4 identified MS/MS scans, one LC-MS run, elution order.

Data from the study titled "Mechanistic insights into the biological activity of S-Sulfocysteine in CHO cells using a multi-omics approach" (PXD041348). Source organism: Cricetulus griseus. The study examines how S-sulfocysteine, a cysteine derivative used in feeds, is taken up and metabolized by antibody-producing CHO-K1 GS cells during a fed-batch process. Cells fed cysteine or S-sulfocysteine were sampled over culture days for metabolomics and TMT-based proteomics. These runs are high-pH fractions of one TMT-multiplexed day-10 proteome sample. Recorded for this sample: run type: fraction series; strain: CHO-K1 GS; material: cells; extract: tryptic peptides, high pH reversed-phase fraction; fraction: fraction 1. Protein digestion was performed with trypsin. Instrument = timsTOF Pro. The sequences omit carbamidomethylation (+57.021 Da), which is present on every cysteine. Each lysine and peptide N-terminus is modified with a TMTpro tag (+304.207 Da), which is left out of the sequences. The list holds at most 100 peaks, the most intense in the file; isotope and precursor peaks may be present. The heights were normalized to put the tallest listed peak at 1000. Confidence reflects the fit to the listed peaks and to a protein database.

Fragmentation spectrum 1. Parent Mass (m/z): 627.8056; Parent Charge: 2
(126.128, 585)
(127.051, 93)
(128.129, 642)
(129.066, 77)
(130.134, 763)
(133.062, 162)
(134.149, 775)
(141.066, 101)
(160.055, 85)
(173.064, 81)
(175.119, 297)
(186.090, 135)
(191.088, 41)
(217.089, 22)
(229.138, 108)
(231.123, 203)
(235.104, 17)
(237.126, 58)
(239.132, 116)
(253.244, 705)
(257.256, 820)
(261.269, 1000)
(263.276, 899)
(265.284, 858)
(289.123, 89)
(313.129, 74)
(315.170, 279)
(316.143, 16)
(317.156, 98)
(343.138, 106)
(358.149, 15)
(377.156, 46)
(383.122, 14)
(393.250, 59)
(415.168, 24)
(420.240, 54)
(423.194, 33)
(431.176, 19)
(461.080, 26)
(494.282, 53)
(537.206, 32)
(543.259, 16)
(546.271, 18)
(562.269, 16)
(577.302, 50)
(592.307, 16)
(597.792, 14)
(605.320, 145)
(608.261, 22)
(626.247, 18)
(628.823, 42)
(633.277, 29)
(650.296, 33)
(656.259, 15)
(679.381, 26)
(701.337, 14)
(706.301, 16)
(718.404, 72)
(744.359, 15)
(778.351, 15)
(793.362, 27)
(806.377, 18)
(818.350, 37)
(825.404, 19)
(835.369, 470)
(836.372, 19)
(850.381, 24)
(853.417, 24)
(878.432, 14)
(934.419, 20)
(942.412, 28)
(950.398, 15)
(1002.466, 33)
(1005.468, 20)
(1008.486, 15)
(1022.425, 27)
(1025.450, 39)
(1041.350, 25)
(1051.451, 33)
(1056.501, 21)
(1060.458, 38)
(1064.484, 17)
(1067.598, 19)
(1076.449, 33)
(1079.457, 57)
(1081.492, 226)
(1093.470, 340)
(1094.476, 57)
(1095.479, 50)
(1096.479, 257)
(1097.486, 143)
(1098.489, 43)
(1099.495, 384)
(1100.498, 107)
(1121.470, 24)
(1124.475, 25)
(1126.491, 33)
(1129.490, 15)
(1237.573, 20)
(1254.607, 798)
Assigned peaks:
mz,ion
175.119,y1 +R
537.206,y4 +CSD
650.296,y5 +I
778.351,y6 +Q
835.369,y7 +G
420.240,b1 +D
605.320,b3 +GQ
718.404,b4 +I
878.432,b5 +C
818.350,y7-NH3
1254.607,precursor
126.128,reporter ion
128.129,reporter ion
130.134,reporter ion
134.149,reporter ion
836.372,y7 iso1
First choice: DGQICSDR
Certainty: 0.90
Next best: none close

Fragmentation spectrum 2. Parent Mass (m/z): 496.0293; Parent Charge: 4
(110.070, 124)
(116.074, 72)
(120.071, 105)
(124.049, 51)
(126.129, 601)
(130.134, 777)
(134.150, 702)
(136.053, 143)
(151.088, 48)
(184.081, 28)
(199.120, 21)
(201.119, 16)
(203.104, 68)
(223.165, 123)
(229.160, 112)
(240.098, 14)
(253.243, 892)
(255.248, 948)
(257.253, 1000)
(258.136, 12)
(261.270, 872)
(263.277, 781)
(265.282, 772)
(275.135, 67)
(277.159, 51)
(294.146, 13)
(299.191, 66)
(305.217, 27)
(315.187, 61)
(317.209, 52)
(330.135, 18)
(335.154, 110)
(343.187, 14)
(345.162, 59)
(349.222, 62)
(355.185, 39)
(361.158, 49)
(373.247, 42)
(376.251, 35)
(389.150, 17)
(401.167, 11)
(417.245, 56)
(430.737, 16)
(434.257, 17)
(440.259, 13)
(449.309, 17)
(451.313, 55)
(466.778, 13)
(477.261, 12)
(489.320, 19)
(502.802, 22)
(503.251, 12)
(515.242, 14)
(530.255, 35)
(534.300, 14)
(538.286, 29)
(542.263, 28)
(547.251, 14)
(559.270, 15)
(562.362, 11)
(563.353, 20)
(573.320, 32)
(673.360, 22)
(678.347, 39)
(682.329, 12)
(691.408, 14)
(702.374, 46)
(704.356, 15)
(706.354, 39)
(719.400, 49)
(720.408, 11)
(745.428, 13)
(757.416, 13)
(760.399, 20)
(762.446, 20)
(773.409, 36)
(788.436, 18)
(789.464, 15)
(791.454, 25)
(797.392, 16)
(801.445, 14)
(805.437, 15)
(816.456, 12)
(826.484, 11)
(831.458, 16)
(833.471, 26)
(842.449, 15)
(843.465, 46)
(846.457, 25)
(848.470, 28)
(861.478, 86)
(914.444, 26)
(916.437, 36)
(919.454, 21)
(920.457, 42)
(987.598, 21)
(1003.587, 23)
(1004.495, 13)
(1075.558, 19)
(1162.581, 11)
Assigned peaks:
mz,ion
451.313,y1 +K
719.400,b3 +REE
861.478,b5 +AA
1075.558,b7 +VD
538.286,b7^2+
573.320,b2-NH3
702.374,b3-NH3
773.409,b4-NH3
843.465,b5-H2O
562.362,a2
691.408,a3
833.471,a5
126.129,reporter ion
130.134,reporter ion
134.150,reporter ion
720.408,b3 iso1
First choice: REEAAVDAQQQK
Certainty: 0.90
Next best: none close

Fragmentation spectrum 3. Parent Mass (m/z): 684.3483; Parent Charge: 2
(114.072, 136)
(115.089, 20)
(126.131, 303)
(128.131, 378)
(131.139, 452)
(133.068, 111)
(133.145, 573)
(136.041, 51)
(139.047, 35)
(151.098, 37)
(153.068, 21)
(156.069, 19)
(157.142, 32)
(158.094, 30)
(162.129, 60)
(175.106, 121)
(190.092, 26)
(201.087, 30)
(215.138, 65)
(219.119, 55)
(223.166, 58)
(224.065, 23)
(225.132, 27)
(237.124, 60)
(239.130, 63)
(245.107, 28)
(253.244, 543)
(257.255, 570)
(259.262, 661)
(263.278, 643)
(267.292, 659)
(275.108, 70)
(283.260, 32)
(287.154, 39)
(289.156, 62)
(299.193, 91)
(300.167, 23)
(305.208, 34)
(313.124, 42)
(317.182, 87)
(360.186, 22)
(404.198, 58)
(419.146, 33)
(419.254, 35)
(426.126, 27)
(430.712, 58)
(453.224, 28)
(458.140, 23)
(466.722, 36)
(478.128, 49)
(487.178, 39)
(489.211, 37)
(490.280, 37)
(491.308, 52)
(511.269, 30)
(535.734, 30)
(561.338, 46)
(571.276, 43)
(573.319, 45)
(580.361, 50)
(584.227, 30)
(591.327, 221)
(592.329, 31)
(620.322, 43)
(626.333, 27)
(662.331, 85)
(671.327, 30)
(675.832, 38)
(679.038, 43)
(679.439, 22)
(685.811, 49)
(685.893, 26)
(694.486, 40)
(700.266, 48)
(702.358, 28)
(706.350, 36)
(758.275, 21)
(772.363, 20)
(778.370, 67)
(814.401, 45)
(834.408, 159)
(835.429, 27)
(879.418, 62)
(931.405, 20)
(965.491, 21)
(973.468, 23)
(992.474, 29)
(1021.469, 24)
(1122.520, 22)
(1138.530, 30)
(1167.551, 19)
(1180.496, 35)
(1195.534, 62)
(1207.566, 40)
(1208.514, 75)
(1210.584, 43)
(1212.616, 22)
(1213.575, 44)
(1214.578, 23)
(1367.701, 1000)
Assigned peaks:
mz,ion
490.280,y4
591.327,y5 +T
706.350,y6 +D
834.408,y7 +Q
419.254,b1 +N
662.331,b3 +DQ
1122.520,b7
158.094,y1-NH3
573.319,y5-H2O
931.405,y8-H2O
973.468,b6-H2O
675.832,precursor-NH3^2+
126.131,reporter ion
128.131,reporter ion
131.139,reporter ion
133.145,reporter ion
592.329,y5 iso1
First choice: NDQDTLMAR
Certainty: 0.90
Next best: none close

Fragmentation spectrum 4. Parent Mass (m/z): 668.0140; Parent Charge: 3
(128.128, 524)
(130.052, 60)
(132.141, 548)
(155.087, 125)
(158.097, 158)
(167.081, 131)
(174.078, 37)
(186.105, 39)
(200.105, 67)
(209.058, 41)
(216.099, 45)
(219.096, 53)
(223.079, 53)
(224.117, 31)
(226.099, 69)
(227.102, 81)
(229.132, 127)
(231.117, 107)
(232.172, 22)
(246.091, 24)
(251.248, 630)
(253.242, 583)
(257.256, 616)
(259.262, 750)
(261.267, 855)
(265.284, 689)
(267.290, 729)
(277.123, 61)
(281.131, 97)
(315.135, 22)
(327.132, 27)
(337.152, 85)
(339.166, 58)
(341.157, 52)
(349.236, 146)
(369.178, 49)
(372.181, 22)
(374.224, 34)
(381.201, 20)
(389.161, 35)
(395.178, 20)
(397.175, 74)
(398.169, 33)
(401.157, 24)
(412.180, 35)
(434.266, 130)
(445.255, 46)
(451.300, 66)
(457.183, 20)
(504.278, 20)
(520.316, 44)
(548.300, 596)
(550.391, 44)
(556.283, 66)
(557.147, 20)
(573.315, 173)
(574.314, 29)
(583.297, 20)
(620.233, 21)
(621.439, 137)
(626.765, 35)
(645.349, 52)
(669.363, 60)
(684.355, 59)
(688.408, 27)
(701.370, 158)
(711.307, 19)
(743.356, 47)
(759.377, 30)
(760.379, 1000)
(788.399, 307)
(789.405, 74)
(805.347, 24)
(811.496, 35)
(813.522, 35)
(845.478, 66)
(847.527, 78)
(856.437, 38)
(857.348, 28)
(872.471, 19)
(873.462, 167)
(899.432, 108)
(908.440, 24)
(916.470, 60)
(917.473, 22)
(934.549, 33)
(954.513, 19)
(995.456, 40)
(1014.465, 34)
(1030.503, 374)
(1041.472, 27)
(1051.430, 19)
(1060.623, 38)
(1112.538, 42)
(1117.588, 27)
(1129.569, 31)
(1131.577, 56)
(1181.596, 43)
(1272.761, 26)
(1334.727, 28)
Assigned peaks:
mz,ion
445.255,y4
573.315,y5 +Q
701.370,y6 +Q
788.399,y7 +S
916.470,y8 +Q
1030.503,y9 +N
1129.569,y10 +V
548.300,b2 +EN
645.349,b3 +P
760.379,b4 +D
873.462,b5 +I
229.132,y2-NH3
556.283,y5-NH3
899.432,y8-NH3
1112.538,y10-NH3
743.356,b4-NH3
856.437,b5-NH3
954.513,b6-H2O
327.132,int NPD
128.128,reporter ion
132.141,reporter ion
574.314,y5 iso1
789.405,y7 iso1
917.473,y8 iso1
First choice: ENPDIVNQSQQAQAR
Certainty: 0.99
Next best: none close